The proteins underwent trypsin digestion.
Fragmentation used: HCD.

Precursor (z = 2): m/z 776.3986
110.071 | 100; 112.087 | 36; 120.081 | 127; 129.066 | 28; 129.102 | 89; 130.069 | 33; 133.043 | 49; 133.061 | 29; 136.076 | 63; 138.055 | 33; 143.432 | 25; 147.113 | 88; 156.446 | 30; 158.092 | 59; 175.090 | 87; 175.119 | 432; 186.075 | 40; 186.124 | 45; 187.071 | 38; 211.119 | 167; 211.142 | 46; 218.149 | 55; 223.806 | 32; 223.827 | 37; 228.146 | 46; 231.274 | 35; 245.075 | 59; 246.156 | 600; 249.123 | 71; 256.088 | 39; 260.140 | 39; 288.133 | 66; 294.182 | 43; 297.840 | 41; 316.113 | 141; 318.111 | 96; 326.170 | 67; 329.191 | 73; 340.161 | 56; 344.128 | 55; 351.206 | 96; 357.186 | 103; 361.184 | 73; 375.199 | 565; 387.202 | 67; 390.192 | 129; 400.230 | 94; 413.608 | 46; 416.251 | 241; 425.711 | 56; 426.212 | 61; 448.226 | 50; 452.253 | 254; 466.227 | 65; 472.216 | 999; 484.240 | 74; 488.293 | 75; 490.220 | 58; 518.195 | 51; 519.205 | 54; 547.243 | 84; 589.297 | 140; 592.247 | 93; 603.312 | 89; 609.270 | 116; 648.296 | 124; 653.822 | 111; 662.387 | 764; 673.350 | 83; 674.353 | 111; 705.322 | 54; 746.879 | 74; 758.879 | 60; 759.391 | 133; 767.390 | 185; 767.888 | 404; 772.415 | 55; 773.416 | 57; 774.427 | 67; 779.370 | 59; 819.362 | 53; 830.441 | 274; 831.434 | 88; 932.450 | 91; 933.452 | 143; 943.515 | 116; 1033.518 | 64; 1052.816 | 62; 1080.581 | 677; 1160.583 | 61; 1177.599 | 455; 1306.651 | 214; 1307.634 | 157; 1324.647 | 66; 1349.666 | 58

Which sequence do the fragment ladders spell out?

The precursor at m/z 776.3986 with charge 2+ has a neutral mass of 1550.783 Da.

y series | from C-terminus | start H2O + H+ (19.018):
y1 175.119: +156.101 = R
y2 246.156: +71.037 = A
y3 375.199: +129.043 = E
y4 490.220: +115.021 = D
y5 603.312: +113.092 = L/I
y7 773.416: +170.104 = a gap that fits A + V, or G + L/I (order open)
y8 830.441: +57.025 = G
y9 943.515: +113.074 = L/I
y10 1080.581: +137.066 = H
y12 1324.647: +244.066 = a gap that fits D + E (order open)
From the last y ion to the intact peptide (MH+): 227.14 = a gap that fits A + R, or L/I + N, or Q + V (order open)

Series: b; read from: N-terminus; start: a proton (1.007):
b2 228.146: +227.139 = a gap that fits A + R, or L/I + N, or Q + V (order open)
b3 357.186: +129.040 = E
b4 472.216: +115.030 = D
b5 609.270: +137.054 = H
b7 779.370: +170.100 = a gap that fits A + V, or G + L/I (order open)
b? 1177.599: +398.229 = residues not identified by this step
b? 1306.651: +129.052 = E
Delta mass, final b ion to full peptide (MH+ minus water): 227.13 = a gap that fits A + R, or L/I + N, or Q + V (order open)

Putting the steps together: [227.139 Da]EDHLG[170.104 Da]LDEAR. This is not a full sequence. Any L could be I.

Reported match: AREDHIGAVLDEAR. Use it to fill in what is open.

Gap 227.139 -> AR (227.138)
Gap 170.104 -> AV (170.106)
The peptide's calculated mass is 1550.780 Da.

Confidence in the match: 0.99
Fragment assignments:
- y1, 175.119
- y2, 246.156
- y3, 375.199
- y4, 490.220
- y5, 603.312
- y7, 773.416
- y8, 830.441
- y9, 943.515
- y10, 1080.581
- y12, 1324.647
- b2, 228.146
- b3, 357.186
- b4, 472.216
- b5, 609.270
- b7, 779.370
- b7^2, 390.192
- b8^2, 425.711
- b11, 1177.599
- b11^2, 589.297
- b12, 1306.651
- b12^2, 653.822
- y1-NH3, 158.092
- y12-NH3, 1307.634
- b2-NH3, 211.119
- b3-NH3, 340.161
- b5-NH3, 592.247
- b6-NH3, 705.322
- b9-NH3, 932.450
- b11-NH3, 1160.583
- a3, 329.191
- precursor-H2O^2, 767.390
- precursor-NH3^2, 767.888
- internal GA, 129.066
- internal ED, 245.075
- internal DEA, 316.113
- imm H, 110.071
- imm R-NH3, 112.087
- b8^2 13C, 426.212
Probable co-eluting peptide: MADEAVC(cam)VGEAPTAK, charge 2, m/z 774.86; its peaks: y1 147.113, y2 218.149, b3 318.111, y4 416.251, b5 518.195, y7 673.350